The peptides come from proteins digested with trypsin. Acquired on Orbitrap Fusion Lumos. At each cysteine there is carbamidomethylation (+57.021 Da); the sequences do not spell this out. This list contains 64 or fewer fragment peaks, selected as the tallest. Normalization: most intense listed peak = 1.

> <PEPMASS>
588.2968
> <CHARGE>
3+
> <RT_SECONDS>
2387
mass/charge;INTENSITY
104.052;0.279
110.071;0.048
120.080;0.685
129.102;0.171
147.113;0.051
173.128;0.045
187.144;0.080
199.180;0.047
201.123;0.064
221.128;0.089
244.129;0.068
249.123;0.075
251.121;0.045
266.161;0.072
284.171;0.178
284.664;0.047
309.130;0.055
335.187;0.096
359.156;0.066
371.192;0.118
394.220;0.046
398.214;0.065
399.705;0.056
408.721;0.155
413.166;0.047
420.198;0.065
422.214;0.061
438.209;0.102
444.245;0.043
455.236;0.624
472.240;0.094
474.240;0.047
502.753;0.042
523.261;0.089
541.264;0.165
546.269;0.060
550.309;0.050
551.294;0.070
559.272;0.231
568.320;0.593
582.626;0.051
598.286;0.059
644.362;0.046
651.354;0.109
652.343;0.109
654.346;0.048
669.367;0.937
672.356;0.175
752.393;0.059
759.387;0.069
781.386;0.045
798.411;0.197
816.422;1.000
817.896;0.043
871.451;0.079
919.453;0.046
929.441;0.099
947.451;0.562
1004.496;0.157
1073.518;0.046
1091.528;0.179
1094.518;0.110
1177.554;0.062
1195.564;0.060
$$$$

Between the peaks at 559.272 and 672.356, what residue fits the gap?
It works out to 113.084, which fits leucine or isoleucine (L/I) (residue mass 113.084).

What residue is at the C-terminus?
Lysine [K].

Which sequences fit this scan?
KDDISLSGMFTLGNHK
Reliability: secure, 99%

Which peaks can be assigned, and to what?
y1 at 147.113, y2 at 284.171, y3 at 398.214, y4 at 455.236, y5 at 568.320, y5^2 at 284.664, y6 at 669.367, y6^2 at 335.187, y7^2 at 408.721, y8^2 at 474.240, y9 at 1004.496, y9^2 at 502.753, y10 at 1091.528, y10^2 at 546.269, y15^2 at 817.896, b2 at 244.129, b3 at 359.156, b4 at 472.240, b5 at 559.272, b6 at 672.356, b7 at 759.387, b9 at 947.451, b10 at 1094.518, b11 at 1195.564, b11^2 at 598.286, y1-18 at 129.102, y2-18 at 266.161, y4-17 at 438.209, y5-17 at 551.294, y6-18 at 651.354, y6-17 at 652.343, y10-18 at 1073.518, b5-18 at 541.264, b6-18 at 654.346, b7-18^2 at 371.192, b8-18^2 at 399.705, b9-18 at 929.441, b11-18 at 1177.554, a4 at 444.245, a6 at 644.362, a9 at 919.453, p-17^3 at 582.626, internal IS-28 at 173.128, internal IS at 201.123, internal FT-28 at 221.128, internal FT at 249.123, internal GNH at 309.130, internal LGNH at 422.214, imm M at 104.052, imm H at 110.071, imm F at 120.080